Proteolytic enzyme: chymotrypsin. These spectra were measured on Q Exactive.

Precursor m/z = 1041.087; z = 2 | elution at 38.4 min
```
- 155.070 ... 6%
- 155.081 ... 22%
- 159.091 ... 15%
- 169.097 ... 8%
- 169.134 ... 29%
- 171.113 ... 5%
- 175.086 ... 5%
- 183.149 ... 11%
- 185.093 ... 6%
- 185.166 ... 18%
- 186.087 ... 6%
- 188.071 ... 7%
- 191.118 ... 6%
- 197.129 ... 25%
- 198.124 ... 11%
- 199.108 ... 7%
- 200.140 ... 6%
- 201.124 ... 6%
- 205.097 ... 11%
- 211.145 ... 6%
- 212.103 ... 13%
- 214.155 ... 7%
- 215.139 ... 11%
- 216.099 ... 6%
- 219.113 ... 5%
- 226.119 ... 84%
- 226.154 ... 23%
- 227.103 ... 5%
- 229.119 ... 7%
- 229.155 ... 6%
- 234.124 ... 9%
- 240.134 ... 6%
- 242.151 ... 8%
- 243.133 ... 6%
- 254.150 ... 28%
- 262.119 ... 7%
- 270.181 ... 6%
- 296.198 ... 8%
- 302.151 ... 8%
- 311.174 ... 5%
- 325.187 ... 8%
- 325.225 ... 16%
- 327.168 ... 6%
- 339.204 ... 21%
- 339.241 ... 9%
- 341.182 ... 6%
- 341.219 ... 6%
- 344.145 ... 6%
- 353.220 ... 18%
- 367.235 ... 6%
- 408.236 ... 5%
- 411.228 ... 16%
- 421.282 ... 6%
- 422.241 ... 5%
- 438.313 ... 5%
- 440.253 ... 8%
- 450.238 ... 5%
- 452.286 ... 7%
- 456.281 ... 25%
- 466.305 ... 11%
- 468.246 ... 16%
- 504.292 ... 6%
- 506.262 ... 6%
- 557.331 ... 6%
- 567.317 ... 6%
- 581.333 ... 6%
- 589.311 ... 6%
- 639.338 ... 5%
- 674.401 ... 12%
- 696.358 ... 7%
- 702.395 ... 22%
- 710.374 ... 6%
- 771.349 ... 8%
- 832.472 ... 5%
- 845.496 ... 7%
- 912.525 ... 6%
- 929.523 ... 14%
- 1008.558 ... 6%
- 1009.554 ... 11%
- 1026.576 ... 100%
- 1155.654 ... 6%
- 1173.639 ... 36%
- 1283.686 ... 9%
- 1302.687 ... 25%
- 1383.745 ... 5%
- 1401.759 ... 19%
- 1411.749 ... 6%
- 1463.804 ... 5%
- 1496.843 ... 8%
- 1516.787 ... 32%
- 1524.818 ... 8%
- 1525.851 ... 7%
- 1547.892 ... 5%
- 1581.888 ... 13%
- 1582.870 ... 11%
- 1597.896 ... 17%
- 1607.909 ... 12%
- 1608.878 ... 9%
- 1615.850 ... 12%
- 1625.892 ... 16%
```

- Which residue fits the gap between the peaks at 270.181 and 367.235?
  Delta = 97.054; match: proline (P) (residue mass 97.053).

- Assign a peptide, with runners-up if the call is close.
  1. VIGPVVDVEFPPGRLPNIY, 90%

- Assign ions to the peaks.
  - y9, 1026.576
- y10, 1173.639
- y13, 1516.787
- internal GPV, 254.150
- y11, 1302.687
- y12, 1401.759
- internal GPVV, 353.220
- a2, 185.166
- internal PVVD, 411.228
- y8, 929.523
- y14, 1615.850
- b5, 466.305
- y9-NH3, 1009.554
- a4, 339.241
- internal PVV, 296.198
- internal LPN, 325.187
- b4, 367.235
- b3, 270.181
- internal DVE, 344.145
- y4, 506.262
- y7, 832.472
- internal PPGR, 408.236
- internal PVVDVE, 639.338
- y12-H2O, 1383.745

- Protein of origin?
  ATP synthase subunit beta (atpD, A0A0K2G7Z8), residues 9 to 27.

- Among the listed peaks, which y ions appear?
  y4, y7, y8, y9, y10, y11, y12, y13 and y14.

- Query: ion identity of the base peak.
  m/z: 1026.576 | Ion: y9 | Description: the last 9 residues (PPGRLPNIY), charge 1+

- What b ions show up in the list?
  b3, b4 and b5.